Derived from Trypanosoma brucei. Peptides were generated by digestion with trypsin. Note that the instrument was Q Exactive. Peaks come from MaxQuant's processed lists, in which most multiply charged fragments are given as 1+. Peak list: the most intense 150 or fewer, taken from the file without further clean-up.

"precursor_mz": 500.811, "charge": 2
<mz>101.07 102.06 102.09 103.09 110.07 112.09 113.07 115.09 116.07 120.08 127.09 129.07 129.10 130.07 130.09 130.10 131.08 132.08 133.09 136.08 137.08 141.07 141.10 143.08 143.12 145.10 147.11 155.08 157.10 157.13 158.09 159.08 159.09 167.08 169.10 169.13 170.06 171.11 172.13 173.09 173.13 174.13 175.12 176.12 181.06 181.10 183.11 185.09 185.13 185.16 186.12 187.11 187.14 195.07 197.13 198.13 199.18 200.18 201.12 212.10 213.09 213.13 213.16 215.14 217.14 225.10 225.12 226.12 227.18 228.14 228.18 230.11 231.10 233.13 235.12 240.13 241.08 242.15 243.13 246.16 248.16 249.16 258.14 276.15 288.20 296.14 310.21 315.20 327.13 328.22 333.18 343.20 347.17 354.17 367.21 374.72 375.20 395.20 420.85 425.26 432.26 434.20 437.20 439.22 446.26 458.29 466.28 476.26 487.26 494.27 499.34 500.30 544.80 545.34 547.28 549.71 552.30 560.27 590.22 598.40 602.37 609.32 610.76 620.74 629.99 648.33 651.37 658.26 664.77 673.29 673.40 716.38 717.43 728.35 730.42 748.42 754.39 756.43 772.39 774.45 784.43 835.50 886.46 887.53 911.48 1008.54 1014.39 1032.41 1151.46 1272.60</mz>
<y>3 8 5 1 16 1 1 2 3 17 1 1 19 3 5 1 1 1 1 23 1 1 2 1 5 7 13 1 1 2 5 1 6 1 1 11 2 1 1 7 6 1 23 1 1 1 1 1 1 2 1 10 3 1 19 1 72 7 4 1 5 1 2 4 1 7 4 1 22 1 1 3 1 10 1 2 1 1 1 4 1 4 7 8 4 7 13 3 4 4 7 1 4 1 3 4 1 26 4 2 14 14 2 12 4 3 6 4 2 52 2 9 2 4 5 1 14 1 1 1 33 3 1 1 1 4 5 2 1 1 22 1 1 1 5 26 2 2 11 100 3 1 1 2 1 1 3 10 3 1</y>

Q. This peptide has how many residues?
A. It has 10 residues.

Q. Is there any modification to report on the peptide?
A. Negative.

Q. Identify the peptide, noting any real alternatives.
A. LITAGIGSLR, 0.99

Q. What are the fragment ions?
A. 112.09 immonium R-NH3, 158.09 y1-NH3, 175.12 y1, 176.12 y1 isotope, 199.18 a2, 200.18 a2 isotope, 212.10 TAG-H2O internal, 227.18 b2, 228.14 GIG internal, 228.18 b2 isotope, 230.11 TAG internal, 240.13 IGS-H2O internal, 242.15 AGI internal, 258.14 IGS internal, 288.20 y2, 310.21 b3-H2O, 328.22 b3, 343.20 ITAG internal, 432.26 y4, 545.34 y5, 602.37 y6, 673.40 y7, 756.43 y8-H2O, 774.45 y8, 887.53 y9

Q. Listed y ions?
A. y1, y2, y4, y5, y6, y7, y8 and y9.